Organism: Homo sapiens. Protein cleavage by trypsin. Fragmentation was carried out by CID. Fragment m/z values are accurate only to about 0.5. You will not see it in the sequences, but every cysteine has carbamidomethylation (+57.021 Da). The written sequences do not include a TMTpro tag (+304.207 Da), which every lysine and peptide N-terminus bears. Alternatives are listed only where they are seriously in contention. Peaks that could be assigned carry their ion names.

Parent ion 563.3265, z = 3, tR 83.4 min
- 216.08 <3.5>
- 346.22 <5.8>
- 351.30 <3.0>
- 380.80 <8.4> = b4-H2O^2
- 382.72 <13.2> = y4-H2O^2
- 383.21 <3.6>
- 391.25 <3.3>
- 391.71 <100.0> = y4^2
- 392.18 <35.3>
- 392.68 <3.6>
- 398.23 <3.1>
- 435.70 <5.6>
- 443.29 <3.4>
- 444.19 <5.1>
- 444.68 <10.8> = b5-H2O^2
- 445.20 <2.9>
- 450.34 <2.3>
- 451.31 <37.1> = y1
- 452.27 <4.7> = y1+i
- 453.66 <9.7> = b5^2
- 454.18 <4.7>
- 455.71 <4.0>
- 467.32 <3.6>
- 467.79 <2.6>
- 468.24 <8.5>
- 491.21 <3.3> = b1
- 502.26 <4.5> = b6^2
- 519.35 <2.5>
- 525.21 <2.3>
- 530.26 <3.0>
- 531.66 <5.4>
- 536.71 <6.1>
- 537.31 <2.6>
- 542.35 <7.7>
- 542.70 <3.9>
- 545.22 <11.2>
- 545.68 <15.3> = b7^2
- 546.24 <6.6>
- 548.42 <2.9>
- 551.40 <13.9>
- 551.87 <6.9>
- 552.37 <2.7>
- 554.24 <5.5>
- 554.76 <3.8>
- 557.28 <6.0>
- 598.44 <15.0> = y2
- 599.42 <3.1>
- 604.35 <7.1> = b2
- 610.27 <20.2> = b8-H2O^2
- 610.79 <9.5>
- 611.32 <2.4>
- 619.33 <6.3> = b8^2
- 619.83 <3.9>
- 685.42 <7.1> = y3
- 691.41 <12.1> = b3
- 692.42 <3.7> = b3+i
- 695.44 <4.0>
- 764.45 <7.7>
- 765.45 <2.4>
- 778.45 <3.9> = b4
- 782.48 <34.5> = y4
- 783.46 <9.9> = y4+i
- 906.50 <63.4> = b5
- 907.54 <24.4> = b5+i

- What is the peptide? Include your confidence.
  WLSSQPSFK
Certainty: almost certain, 99%

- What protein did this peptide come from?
  Cyclin-T1 (CCNT1, O60563), residues 334 to 342.

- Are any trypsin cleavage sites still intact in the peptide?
  No missed cleavages.